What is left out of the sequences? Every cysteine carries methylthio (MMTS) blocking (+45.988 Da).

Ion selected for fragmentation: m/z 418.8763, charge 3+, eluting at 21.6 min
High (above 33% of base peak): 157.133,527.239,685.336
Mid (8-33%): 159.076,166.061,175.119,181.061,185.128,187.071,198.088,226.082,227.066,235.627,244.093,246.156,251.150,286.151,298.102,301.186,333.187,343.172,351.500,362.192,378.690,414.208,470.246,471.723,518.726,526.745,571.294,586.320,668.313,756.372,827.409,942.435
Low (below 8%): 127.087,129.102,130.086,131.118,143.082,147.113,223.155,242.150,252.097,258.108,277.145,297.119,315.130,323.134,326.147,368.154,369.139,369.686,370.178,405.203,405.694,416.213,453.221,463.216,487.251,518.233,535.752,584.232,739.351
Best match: ALQDAANTHSAR (confidence 0.99)
Modified residues: none
Monoisotopic mass: 1253.6113 Da
Precursor mass error: -3.3 ppm
Bond coverage: 10 of 11
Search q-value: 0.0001
Observed mass: 1253.607 Da
Residues the ladder does not order: A1-L2
Peak assignments: 143.082 internal AA, 157.133 a2, 159.076 internal SA, 175.119 y1, 185.128 b2, 187.071 internal DA, 235.627 y4^2, 242.150 internal LQ, 244.093 internal QD, 246.156 y2, 258.108 internal DAA, 277.145 y5-H2O^2, 286.151 y5^2, 315.130 internal QDA, 326.147 internal THS, 333.187 y3, 343.172 y6^2, 369.686 y7-H2O^2, 370.178 y7-NH3^2, 378.690 y7^2, 405.203 y8-H2O^2, 405.694 y8-NH3^2, 414.208 y8^2, 453.221 y4-NH3, 470.246 y4, 471.723 y9^2, 526.745 y10-H2O^2, 527.239 y10-NH3^2, 535.752 y10^2, 571.294 y5, 668.313 y6-NH3, 685.336 y6, 739.351 y7-NH3, 756.372 y7, 827.409 y8, 942.435 y9

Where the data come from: The sample was taken from Marchantia polymorpha. Proteins were digested with trypsin. Spectra from Orbitrap Exploris 480, fragmentation method HCD.